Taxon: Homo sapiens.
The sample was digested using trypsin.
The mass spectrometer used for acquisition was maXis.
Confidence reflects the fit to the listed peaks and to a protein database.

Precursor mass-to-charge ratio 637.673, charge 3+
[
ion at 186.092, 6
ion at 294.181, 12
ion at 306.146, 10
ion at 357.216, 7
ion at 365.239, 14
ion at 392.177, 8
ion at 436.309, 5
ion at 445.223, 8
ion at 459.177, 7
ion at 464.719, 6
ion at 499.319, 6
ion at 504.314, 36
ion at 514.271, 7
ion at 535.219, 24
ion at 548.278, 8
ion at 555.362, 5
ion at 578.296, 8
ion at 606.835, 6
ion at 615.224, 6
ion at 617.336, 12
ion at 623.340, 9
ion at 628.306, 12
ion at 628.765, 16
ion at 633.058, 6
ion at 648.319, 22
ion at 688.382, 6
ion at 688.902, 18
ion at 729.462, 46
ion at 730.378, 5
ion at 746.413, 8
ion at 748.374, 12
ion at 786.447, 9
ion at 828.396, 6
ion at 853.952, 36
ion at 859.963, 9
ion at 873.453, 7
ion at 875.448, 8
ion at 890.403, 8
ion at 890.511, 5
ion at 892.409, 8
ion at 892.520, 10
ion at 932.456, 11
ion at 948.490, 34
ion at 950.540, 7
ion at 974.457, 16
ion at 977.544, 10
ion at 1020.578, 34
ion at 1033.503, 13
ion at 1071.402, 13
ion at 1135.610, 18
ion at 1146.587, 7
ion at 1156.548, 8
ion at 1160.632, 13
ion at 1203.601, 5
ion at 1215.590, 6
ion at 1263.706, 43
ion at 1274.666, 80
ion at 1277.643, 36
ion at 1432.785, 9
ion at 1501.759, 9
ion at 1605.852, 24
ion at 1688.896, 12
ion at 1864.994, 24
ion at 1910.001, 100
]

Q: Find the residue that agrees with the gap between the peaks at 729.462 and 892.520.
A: Gap 163.058: tyrosine (Y), residue mass 163.063.

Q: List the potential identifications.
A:
1. (cam)-FTNDIKDAGYPKPIFK (0.85)
2. other (0.15)

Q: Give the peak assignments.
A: 729.462 -> y6, 1263.706 -> y11, 504.314 -> y4, 853.952 -> y15^2, 1020.578 -> y9, 1605.852 -> y14, 535.219 -> b4, 1135.610 -> y10, 688.902 -> y12^2, 365.239 -> y6^2, 294.181 -> y2, 1688.896 -> y15-18, 892.520 -> y7, 306.146 -> b2, 746.413 -> y13^2

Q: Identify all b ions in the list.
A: b2 and b4.